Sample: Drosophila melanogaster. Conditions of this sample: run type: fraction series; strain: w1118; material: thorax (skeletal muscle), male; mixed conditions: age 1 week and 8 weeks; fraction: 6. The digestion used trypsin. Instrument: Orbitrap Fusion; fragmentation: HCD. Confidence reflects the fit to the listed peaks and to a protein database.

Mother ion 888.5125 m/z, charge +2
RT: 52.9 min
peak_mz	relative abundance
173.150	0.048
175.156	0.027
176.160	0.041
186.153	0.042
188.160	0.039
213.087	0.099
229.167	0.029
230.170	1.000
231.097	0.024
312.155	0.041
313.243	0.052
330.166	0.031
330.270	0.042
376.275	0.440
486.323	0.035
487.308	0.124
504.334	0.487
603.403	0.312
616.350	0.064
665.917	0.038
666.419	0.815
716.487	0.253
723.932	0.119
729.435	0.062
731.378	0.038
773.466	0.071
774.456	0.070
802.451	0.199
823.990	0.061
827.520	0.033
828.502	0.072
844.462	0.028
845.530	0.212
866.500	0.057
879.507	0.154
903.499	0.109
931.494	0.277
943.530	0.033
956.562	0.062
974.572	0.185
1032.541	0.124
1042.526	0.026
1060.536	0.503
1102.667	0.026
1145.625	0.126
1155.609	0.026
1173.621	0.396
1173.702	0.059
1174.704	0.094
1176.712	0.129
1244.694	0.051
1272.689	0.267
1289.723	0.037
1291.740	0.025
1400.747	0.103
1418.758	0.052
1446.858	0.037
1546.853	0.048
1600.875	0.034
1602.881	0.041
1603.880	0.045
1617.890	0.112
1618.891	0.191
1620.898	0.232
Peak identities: y1 = 376.275, y2 = 504.334, y3 = 603.403, y4 = 716.487, y5 = 845.530, y6 = 974.572, y7++ = 666.419, y8 = 1446.858, y8++ = 723.932, y9++ = 773.466, y10++ = 823.990, b2 = 231.097, b3 = 330.166, b5 = 802.451, b6 = 931.494, b7 = 1060.536, b8 = 1173.621, b9 = 1272.689, b10 = 1400.747, y2-H2O = 486.323, y2-NH3 = 487.308, y5-H2O = 827.520, y5-NH3 = 828.502, y6-H2O = 956.562, b2-H2O = 213.087, b3-H2O = 312.155, b7-H2O = 1042.526, b8-H2O = 1155.609, a5 = 774.456, a6 = 903.499, a7 = 1032.541, a8 = 1145.625, a9 = 1244.694, precursor-H2O++ = 879.507, K(tmt)EE internal = 616.350, K(tmt)EEL internal = 729.435, DK(tmt)EE internal = 731.378, whole tag = 230.170
Best hit: (ac)-STVDK(tmt)EELVQK(tmt) (prob. 99%)
Mods: acetylation on the N-terminus, a TMT 6/10/11-plex tag on K5 and a TMT 6/10/11-plex tag on K11; Error: +1.3 ppm; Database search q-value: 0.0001; Protein's organism: Drosophila melanogaster; Measured neutral mass: 1775.010 Da